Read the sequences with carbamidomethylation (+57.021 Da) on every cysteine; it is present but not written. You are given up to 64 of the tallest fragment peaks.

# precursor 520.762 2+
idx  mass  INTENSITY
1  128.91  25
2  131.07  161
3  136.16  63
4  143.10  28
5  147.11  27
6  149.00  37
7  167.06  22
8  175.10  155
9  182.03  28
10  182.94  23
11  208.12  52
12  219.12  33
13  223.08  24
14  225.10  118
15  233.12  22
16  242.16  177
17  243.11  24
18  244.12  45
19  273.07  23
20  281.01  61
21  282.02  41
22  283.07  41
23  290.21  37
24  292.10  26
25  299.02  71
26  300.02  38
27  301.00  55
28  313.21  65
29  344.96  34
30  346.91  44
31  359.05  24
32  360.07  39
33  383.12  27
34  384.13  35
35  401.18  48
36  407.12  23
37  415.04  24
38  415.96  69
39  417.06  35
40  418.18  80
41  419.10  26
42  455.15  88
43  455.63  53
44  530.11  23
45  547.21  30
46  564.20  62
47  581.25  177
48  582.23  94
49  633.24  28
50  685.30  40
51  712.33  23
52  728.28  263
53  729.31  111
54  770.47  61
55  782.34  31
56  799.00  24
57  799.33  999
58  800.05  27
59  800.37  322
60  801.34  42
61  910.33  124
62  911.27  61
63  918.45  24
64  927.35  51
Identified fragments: 136.16 -> immonium Y, 175.10 -> y1, 225.10 -> b2-NH3, 242.16 -> b2, 273.07 -> y2-NH3, 290.21 -> y2, 313.21 -> b3, 401.18 -> y3-NH3, 418.18 -> y3, 419.10 -> y3 isotope, 455.15 -> y7-H2O++, 564.20 -> y4-NH3, 581.25 -> y4, 728.28 -> y5, 729.31 -> y5 isotope, 782.34 -> y6-NH3, 799.33 -> y6, 910.33 -> y7-NH3, 911.27 -> y7-NH3 isotope, 927.35 -> y7
Proposed peptide: LQAFYQDR
P(correct): 99%
PTMs: none
Calculated monoisotopic mass: 1039.5087 Da
Share of listed intensity explained: 58%
Bond coverage: 7 of 7
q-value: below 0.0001
Residues whose order the peaks leave open: none

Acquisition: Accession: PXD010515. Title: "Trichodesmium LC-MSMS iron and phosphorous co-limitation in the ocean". Origin (species): Trichodesmium erythraeum IMS101. Sample conditions: strain: IMS101. Cleaved with trypsin. Instrument: Orbitrap Fusion. Fragment masses are of low resolution, good to about 0.5 m/z.